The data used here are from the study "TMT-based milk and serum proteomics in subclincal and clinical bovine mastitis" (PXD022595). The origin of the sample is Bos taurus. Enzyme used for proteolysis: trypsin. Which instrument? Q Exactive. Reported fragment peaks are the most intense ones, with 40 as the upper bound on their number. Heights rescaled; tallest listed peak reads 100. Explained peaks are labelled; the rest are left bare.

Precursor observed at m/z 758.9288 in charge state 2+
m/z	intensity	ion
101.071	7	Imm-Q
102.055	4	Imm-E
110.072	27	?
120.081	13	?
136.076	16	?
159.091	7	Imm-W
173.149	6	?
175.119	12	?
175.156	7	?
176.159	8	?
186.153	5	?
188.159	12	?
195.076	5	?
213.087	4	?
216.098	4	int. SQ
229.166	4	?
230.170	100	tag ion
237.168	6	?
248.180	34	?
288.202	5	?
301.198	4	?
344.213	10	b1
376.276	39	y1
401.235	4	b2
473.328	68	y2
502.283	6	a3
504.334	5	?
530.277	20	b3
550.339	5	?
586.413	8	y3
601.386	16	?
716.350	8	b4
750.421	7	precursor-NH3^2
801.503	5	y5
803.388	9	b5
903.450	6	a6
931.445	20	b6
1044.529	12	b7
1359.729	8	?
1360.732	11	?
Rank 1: (+229.16)-NGEWSQLPK(+229.16)
How sure: near certain
Calculated monoisotopic mass: 1515.8451 Da
Mass error: -1.4 ppm
Backbone bonds with an ion: 8 of 8
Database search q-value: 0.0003
Neutral mass: 1515.843 Da
Residues the ladder does not order: none